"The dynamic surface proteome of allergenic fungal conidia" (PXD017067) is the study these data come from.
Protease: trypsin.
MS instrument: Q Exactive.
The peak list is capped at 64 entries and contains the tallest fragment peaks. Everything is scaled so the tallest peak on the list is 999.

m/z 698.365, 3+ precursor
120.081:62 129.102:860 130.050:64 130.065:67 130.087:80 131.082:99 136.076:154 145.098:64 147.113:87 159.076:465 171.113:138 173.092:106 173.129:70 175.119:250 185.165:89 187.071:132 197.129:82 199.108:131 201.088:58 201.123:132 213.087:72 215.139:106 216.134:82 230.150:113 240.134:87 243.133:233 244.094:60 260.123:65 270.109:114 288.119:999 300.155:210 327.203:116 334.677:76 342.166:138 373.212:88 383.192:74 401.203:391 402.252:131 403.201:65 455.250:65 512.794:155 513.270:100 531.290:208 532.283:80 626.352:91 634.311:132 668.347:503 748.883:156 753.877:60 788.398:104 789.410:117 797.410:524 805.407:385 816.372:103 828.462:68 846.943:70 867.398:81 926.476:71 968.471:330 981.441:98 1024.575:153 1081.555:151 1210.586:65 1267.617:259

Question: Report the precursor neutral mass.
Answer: (m/z − 1.00728) × 3 = 2092.073 Da.

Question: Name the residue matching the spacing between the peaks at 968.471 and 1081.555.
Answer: They sit 113.084 apart, and that matches leucine or isoleucine (L/I) (residue mass 113.084).

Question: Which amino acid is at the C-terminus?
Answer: Arginine, i.e. R.

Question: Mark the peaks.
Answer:
mz,ion
131.08,a2
136.08,imm. Y
159.08,b2
171.11,int PT-CO
175.12,y1
187.07,int GE
197.13,int VP
199.11,int PT
215.14,int EL-CO
230.15,int TK
243.13,int EL
244.09,int EN
260.12,a3
270.11,b3-H2O
288.12,b3
300.16,int GEL
327.20,int PTK
334.68,y5^2
383.19,b4-H2O
401.20,b4
513.27,int PTKGE
531.29,y4
626.35,int PTKGEI
634.31,y10^2
668.35,y5
748.88,y12^2
788.40,y13-H2O^2
797.41,y13^2
805.41,y6
846.94,y14^2
968.47,y7
1081.56,y8
1210.59,y9
1267.62,y10

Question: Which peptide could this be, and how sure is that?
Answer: TGELVPTKGEIYHHENIR [99%]

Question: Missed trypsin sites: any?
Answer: Total missed: 1 (after K8).